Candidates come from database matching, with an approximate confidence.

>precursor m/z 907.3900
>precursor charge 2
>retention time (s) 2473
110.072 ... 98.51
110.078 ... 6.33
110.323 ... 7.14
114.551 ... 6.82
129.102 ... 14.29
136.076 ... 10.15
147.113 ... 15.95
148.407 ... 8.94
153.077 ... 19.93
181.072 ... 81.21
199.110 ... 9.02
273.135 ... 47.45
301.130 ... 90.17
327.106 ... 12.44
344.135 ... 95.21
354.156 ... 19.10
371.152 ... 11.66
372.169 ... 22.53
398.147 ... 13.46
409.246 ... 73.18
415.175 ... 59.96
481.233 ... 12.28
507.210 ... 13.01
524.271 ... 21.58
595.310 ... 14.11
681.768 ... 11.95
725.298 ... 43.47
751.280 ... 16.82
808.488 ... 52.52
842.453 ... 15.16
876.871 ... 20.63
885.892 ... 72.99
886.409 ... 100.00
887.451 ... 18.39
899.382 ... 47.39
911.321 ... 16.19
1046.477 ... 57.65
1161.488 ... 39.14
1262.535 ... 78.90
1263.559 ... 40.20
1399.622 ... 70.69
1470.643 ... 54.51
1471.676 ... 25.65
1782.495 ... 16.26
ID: (carb)-HYAHTDC(cam)PGHADYVK
Est. probability: 99%
Formula: C78H108N24O25S
Monoisotopic mass: 1812.7638 Da
Mass error: +0.9 ppm
Explained intensity: 52%
Backbone bonds with an ion: 10 of 14
Source protein: Elongation factor Tu, mitochondrial (TUFM, P49411)
Residues: 124-138
Organism: Homo sapiens
Marked peaks: [(110.072, "imm H"), (129.102, "y1-H2O"), (136.076, "imm Y"), (147.113, "y1"), (153.077, "a1"), (181.072, "b1"), (344.135, "b2"), (372.169, "internal-YAH"), (409.246, "y3"), (415.175, "b3"), (524.271, "y4"), (595.310, "y5"), (1046.477, "y9"), (1161.488, "y10"), (1262.535, "y11"), (1399.622, "y12"), (1470.643, "y13")]

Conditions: Taxonomy: Homo sapiens. Conditions of this sample: strain: HEK293T; material: cells; method: Q Exactive, data-dependent MS/MS. Proteolysis: trypsin. Peptides were fragmented with HCD.